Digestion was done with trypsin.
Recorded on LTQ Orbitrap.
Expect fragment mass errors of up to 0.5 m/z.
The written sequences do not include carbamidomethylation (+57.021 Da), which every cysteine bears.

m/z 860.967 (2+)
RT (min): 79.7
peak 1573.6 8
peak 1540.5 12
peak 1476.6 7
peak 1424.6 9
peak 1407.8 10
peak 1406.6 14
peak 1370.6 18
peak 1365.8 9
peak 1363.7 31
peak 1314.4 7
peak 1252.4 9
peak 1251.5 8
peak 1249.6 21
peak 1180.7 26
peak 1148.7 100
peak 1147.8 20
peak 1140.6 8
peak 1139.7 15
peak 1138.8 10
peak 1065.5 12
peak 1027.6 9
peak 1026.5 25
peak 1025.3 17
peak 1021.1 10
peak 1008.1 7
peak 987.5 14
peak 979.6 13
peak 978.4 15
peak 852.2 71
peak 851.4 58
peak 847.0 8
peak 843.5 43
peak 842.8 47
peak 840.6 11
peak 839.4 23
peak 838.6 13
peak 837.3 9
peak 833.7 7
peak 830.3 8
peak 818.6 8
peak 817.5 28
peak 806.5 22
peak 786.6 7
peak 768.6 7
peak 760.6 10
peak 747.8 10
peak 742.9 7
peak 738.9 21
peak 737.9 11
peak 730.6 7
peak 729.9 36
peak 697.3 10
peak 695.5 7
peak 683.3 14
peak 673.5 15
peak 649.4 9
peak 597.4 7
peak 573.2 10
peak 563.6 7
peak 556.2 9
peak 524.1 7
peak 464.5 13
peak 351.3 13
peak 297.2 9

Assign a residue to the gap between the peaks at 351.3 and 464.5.
The residue mass of leucine or isoleucine (L/I) is 113.1, which matches the gap of 113.2.

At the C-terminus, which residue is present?
Arginine, R.

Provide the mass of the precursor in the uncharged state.
Neutral mass = 2 × (m/z − 1.00728) = 1719.919 Da.

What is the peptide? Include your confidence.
{"IISNLDCVNEVIGIR[Label:13C(6)]": "99%"}

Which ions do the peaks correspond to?
precursor-H2O²⁺ (852.2), y(10) (1180.7), y(7) (806.5), b(12) (1370.6), y(3) (351.3), y(4) (464.5), y(9) (1065.5), y(13)²⁺ (747.8), y(13)-H2O (1476.6), y(5) (563.6), y(12)-H2O²⁺ (695.5)

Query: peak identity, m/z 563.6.
m/z 563.6 is labelled y(5), which refers to the last 5 residues (VIGIR), charge 1+.

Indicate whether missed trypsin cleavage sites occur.
Zero.